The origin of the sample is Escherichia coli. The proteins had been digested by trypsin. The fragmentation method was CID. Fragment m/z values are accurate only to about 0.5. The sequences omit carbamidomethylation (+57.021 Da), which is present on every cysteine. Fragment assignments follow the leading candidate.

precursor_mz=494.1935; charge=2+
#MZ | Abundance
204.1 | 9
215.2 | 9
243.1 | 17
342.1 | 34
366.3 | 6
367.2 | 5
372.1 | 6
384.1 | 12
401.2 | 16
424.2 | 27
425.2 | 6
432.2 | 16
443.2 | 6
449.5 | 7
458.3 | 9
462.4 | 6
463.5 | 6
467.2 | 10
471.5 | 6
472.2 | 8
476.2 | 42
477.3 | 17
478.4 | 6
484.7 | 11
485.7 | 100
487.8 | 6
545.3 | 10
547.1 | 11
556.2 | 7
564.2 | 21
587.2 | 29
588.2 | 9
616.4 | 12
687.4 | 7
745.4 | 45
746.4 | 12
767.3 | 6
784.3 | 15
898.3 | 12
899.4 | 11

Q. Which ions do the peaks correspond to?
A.
m/z 204.1: y2+
m/z 367.2: y3+
m/z 424.2: y4+
m/z 587.2: y5+
m/z 401.2: b5+
m/z 564.2: b6+
m/z 784.3: b8+
m/z 898.3: b9+
m/z 384.1: b5-NH3+
m/z 547.1: b6-NH3+
m/z 767.3: b8-NH3+
m/z 425.2: y4+ iso1
m/z 588.2: y5+ iso1

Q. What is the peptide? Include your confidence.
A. {"GGDGNYGYNA": 0.99}

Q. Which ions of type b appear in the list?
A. b5, b6, b8 and b9.

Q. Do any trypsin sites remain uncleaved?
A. Missed cleavages: none.

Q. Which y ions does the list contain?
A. y2, y3, y4 and y5.